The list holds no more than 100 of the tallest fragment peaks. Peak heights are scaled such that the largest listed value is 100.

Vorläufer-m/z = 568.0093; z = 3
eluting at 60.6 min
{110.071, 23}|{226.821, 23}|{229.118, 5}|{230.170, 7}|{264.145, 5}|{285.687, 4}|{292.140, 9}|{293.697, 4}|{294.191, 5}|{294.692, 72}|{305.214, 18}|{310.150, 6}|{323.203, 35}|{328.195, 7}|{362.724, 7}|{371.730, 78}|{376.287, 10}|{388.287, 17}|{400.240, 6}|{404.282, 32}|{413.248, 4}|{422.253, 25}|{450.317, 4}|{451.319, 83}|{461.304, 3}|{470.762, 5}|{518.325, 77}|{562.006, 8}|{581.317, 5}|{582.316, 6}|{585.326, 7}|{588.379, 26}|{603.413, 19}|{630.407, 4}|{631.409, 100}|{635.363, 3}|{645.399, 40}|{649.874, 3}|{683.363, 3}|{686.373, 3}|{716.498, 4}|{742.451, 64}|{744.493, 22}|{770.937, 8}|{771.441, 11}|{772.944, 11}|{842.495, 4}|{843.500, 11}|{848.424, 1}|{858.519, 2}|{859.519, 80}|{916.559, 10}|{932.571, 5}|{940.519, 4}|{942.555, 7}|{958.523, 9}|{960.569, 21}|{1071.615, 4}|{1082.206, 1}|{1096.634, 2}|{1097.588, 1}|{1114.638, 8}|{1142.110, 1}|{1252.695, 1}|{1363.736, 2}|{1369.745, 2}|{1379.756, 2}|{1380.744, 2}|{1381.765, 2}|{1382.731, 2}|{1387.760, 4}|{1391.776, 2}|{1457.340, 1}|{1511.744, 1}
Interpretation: [+304.2071]-VNLLDTPGHK[+304.2071] (99%)
Formula: C64[13C]14H130N16[15N]4O21; Calculated monoisotopic mass: 1701.0070 Da; Share of listed intensity explained: 82%; Bond coverage: 9 of 9; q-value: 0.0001; Taxon: Bdellovibrio bacteriovorus
Marked peaks:
451.319: y1
588.379: y2
294.692: y2 2+
645.399: y3
323.203: y3 2+
742.451: y4
371.730: y4 2+
843.500: y5
422.253: y5 2+
958.523: y6
1071.615: y7
649.874: y9 2+
404.282: b1
518.325: b2
631.409: b3
744.493: b4
859.519: b5
960.569: b6
1114.638: b8
413.248: y5-H2O 2+
940.519: y6-H2O
470.762: y6-H2O 2+
842.495: b5-NH3
942.555: b6-H2O
1096.634: b8-H2O
376.287: a1
603.413: a3
716.498: a4
932.571: a6
562.006: parent-H2O 3+
229.118: LD internal
292.140: PGH internal
110.071: H immonium
305.214: tag ion

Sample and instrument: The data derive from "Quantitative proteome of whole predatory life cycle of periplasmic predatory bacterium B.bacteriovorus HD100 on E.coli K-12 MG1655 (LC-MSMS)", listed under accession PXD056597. The biological material was derived from Bdellovibrio bacteriovorus HD100. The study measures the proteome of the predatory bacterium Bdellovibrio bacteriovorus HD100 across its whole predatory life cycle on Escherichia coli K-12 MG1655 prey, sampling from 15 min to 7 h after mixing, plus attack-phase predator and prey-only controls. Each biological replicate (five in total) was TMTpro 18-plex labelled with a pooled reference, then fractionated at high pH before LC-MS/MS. Sample conditions: strain: HD100 and K-12 MG1655; material: cell pellet; genotype: wild type; medium: Ca/HEPES buffer. Digested with trypsin. The experiment used Orbitrap Fusion Lumos as its mass spectrometer.